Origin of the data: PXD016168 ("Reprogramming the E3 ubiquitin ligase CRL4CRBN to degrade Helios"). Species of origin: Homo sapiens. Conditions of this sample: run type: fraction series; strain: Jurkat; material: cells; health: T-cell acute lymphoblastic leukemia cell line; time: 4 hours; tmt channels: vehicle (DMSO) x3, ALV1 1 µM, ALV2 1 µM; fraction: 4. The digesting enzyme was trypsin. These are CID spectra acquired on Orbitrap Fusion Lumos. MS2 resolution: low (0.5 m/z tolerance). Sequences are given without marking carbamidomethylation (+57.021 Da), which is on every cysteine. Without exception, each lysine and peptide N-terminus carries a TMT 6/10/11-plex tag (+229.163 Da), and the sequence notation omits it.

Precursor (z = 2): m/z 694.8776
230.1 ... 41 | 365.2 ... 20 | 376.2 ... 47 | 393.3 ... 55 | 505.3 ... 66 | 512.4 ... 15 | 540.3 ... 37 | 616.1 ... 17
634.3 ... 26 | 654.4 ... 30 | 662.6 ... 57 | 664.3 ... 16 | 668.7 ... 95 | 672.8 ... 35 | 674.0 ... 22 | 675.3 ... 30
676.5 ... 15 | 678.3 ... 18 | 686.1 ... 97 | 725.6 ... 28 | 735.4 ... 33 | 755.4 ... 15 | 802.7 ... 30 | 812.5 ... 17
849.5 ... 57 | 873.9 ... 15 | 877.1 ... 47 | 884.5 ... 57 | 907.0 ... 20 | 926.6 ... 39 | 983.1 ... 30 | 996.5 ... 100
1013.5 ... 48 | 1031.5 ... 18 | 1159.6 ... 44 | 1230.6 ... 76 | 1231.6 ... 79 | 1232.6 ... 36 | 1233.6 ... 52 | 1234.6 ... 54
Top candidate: YFNTEEK 99%
Modified residues: only the fixed ones | Formula: C58[13C]8H99N11[15N]2O19 | Theoretical neutral mass: 1387.7389 Da | Precursor error: +1.2 ppm | Explained intensity: 43%
Fragment assignments:
- a1, 365.2
- y1, 376.2
- b1, 393.3
- y2, 505.3
- a2, 512.4
- b2, 540.3
- y3, 634.3
- b3, 654.4
- parent-H2O++, 686.1
- y4, 735.4
- b4, 755.4
- y5, 849.5
- b5, 884.5
- y6, 996.5
- b6, 1013.5